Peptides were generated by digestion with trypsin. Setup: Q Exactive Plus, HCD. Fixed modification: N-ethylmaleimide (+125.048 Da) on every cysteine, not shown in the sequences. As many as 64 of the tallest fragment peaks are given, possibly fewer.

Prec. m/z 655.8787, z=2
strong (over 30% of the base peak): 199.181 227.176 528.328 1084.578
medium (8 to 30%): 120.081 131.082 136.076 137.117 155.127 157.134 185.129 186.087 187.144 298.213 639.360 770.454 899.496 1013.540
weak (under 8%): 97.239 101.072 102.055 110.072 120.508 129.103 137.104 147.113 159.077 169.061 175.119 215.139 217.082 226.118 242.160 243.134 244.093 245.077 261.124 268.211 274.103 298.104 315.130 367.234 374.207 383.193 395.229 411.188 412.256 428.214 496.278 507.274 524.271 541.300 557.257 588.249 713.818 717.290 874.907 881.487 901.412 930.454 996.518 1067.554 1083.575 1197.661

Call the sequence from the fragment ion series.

Neutral precursor mass: 1309.743 Da, from m/z 655.8787 at charge 2+.

Beginning at water plus a proton (19.018), read the y ions from the C-terminus:
y1 155.127: +136.109 = K(+8.01)
y2 268.211: +113.084 = L/I
y4 528.328: +260.117 = a mass that would fit L/I + M(+15.99), or P + Y
y6 770.454: +242.126 = a mass that would fit E + L/I, or K + N
y7 899.496: +129.042 = E
y8 1013.540: +114.044 = N
y9 1084.578: +71.038 = A
y10 1197.661: +113.083 = L/I
Beyond the last y ion, up to the whole peptide (MH+): 113.09 = L/I

For the b series, read from the N-terminus and start from a proton (1.007):
b2 227.176: +226.169 = perhaps L/I + L/I
b3 298.213: +71.037 = A
b4 412.256: +114.043 = N
b5 541.300: +129.044 = E

The steps fix LLANE<gap 242.126><gap 260.117>LK(+8.01), where a mass stands for residues that they leave open. L is written for L/I.

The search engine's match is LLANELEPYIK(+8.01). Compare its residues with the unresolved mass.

- LE: calculated 242.127, observed 242.126
- PY: calculated 260.116, observed 260.117
Whole peptide: calculated 1309.737 Da, measured 1309.743.

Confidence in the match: confident
Ions assigned: 155.127 (y1), 268.211 (y2), 528.328 (y4), 770.454 (y6), 899.496 (y7), 1013.540 (y8), 507.274 (y8^2+), 1084.578 (y9), 1197.661 (y10), 227.176 (b2), 298.213 (b3), 412.256 (b4), 541.300 (b5), 137.117 (y1-H2O), 639.360 (y5-H2O), 881.487 (y7-H2O), 996.518 (y8-NH3), 1067.554 (y9-NH3), 395.229 (b4-NH3), 524.271 (b5-NH3), 199.181 (a2), 157.134 (internal LA-CO), 185.129 (internal LA), 186.087 (internal AN), 215.139 (internal EL-CO), 243.134 (internal EL), 244.093 (internal NE), 261.124 (internal PY), 315.130 (internal ANE), 374.207 (internal PYI), 428.214 (internal LANE), 102.055 (E immonium), 136.076 (Y immonium)